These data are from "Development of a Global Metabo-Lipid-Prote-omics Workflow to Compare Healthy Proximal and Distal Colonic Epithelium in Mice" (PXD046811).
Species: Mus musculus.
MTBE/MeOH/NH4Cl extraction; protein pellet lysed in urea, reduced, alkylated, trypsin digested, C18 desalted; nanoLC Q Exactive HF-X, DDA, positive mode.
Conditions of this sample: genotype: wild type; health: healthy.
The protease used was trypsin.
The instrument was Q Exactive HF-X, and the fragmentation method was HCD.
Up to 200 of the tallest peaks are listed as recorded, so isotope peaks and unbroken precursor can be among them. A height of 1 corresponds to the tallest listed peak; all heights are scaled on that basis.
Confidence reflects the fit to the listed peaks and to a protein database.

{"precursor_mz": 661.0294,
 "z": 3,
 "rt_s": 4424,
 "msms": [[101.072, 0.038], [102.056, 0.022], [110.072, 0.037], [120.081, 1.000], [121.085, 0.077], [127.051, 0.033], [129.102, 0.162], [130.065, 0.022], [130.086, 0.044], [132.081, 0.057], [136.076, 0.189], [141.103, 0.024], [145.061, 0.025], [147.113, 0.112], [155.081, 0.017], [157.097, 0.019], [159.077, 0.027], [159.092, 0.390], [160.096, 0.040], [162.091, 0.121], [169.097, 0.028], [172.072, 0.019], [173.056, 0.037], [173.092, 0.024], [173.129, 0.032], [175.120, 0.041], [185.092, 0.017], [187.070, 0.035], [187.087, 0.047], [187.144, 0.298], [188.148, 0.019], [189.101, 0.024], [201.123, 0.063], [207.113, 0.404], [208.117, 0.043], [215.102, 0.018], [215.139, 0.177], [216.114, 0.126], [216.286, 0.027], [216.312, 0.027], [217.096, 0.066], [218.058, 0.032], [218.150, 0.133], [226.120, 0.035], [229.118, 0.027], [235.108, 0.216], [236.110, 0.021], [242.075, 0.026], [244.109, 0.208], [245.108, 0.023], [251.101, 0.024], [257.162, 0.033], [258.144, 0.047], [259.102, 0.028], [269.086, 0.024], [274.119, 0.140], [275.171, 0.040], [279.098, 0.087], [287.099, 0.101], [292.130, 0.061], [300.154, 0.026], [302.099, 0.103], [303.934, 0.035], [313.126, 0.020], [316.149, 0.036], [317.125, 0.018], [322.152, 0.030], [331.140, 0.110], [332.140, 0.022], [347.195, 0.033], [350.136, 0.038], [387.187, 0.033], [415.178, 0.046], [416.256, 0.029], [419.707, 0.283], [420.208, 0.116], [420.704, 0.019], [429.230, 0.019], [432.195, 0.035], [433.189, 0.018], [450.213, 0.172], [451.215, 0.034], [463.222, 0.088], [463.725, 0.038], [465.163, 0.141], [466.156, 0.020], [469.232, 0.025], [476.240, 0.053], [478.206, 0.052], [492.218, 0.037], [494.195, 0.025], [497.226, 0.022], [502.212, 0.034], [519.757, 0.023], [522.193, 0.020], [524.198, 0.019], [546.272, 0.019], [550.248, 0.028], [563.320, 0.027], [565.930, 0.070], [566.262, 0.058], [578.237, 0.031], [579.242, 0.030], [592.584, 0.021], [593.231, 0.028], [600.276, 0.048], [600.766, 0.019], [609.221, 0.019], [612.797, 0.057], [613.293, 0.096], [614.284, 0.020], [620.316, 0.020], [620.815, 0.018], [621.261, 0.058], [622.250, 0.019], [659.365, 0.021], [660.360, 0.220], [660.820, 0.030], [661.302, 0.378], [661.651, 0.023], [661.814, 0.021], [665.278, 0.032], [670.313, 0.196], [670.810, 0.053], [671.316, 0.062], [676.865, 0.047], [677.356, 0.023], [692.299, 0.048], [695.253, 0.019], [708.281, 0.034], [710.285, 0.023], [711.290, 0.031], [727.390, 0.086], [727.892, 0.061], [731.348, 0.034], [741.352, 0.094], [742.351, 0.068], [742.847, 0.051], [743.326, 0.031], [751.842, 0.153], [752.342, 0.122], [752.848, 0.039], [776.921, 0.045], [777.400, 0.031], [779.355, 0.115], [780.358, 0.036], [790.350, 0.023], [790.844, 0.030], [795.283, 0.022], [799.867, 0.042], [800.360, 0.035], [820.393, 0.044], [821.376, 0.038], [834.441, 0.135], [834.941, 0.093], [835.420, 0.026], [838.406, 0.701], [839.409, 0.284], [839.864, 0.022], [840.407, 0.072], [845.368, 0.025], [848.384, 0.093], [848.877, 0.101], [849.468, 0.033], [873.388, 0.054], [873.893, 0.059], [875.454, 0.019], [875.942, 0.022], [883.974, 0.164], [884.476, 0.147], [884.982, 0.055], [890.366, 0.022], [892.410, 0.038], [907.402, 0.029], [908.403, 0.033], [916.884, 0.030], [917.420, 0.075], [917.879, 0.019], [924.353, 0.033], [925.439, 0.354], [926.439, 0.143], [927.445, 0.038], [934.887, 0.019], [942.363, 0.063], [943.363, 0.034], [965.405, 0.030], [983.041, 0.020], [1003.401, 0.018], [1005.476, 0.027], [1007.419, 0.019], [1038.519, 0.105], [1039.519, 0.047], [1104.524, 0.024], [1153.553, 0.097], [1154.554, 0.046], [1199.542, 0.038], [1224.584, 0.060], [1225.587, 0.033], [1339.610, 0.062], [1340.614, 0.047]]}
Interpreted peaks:
ion	m/z
y1+ +R	175.120
y3+ +QI	416.256
y10++	620.316
y11++ +L	676.865
y12++ +T	727.390
y13++ +V	776.921
y14++ +D	834.441
y15++ +V	883.974
b2+ +TL	215.139
b4+ +VD	429.230
y15-NH3++	875.454
a2+	187.144
immonium Q	101.072
immonium E	102.056
immonium H	110.072
a2+ isotope	188.148
y10++ isotope	620.815
y12++ isotope	727.892
y14++ isotope	834.941
y15++ isotope	884.476
y15++ 2nd isotope	884.982
First choice: TLVDVTLENSHIKDQIR (high, 90%)
Modified residues: none
Elemental formula: C85H145N25O29
Calculated monoisotopic mass: 1980.0640 Da
Precursor error: +1.2 ppm
Matched intensity: 11%
Bonds covered: 8 of 16
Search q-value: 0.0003
Protein match: Myocardial zonula adherens protein (Myzap, Q3UIJ9)
Residues: 177-193
Taxon: Mus musculus
Residues the ladder does not order: T1-L2, E8-D14, Q15-I16
Likely interfering peptide: FSGWYDADLSPAGHEEAK, 3+, precursor 660.63. Ions: y1+ 147.113, y2+ 218.150, b2+ 235.108, b3+ 292.130, b4+ 478.206, y5+ 613.293, y6+ 670.313, y7+ 741.352, y8+ 838.406, y9+ 925.439, b8+ 942.363, y10+ 1038.519, y11+ 1153.553, y12+ 1224.584, y13+ 1339.610